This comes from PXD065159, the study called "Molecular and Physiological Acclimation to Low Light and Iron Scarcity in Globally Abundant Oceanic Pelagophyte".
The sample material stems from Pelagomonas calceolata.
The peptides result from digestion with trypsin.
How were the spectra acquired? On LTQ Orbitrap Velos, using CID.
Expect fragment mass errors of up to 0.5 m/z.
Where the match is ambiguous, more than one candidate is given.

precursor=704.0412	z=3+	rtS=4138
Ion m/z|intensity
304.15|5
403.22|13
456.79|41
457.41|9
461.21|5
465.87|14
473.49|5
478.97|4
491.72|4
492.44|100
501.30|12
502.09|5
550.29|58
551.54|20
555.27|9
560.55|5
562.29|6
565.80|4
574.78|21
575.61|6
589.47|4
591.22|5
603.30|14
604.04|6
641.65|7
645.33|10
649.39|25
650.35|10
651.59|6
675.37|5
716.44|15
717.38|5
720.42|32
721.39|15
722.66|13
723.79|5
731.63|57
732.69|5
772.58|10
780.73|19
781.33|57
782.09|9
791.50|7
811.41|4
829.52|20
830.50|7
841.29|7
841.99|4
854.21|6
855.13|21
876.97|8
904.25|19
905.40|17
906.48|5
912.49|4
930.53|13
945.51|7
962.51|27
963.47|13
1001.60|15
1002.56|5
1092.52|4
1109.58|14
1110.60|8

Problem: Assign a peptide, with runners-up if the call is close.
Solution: [TMT6plex]-AQSEALTAFGNAAVFVER
ID confidence: 99%
Next best: none

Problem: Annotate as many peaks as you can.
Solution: 304.15 (y2); 403.22 (y3); 550.29 (y4); 649.39 (y5); 720.42 (y6); 791.50 (y7); 962.51 (y9); 1109.58 (y10); 555.27 (y10^2); 645.33 (b4); 716.44 (b5); 829.52 (b6); 930.53 (b7); 1001.60 (b8); 501.30 (b8^2); 574.78 (b9^2); 603.30 (b10^2); 731.63 (b13^2); 781.33 (b14^2); 904.25 (b16^2); 945.51 (y9-NH3); 1092.52 (y10-NH3); 811.41 (b6-H2O); 912.49 (b7-H2O); 565.80 (b9-H2O^2); 650.35 (y5 M+1); 717.38 (b5 M+1); 721.39 (y6 M+1); 830.50 (b6 M+1); 963.47 (y9 M+1); 1002.56 (b8 M+1); 1110.60 (y10 M+1)

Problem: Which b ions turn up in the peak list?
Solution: b4, b5, b6, b7, b8, b9, b10, b13, b14 and b16.

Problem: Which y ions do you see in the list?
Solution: y2, y3, y4, y5, y6, y7, y9 and y10.